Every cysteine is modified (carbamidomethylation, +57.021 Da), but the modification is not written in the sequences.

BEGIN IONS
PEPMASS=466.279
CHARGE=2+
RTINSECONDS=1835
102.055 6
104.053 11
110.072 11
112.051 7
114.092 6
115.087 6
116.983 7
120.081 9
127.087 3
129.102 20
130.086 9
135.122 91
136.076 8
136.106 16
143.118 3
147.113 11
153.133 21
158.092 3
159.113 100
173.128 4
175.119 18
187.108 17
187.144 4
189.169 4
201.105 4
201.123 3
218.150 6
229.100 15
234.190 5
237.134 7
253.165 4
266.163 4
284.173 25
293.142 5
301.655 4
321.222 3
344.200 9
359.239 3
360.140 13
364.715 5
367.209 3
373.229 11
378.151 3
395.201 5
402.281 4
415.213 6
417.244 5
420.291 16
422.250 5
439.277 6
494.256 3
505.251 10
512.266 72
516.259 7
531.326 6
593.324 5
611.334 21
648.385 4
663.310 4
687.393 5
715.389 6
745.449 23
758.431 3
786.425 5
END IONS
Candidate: SVK(+6)VPMMK(+6)
Conf.: almost certain
Mods: a heavy SILAC label on K3 and a heavy SILAC label on K8
Calculated mass: 930.5433 Da
Matched intensity: 65%
Bond coverage: 6 of 7
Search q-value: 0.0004
Matched peaks: y1 (153.133), y2 (284.173), y3 (415.213), y4 (512.266), y5 (611.334), y6 (745.449), y6²⁺ (373.229), b2 (187.108), b3 (321.222), b4 (420.291), b6 (648.385), y1-H2O (135.122), y1-NH3 (136.106), y2-H2O (266.163), y4-H2O (494.256), y6-NH3²⁺ (364.715), b4-H2O (402.281), a2 (159.113), int. PM-CO (201.105), int. PM (229.100), int. VK(+6) (234.190), int. PMM (360.140), imm M (104.053)

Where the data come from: The sample was obtained from Mus musculus. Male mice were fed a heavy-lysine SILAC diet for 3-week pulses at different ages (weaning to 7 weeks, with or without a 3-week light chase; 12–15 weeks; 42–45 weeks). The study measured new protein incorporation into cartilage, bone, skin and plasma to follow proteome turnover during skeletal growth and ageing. The protease here was trypsin. Fragmentation used: HCD.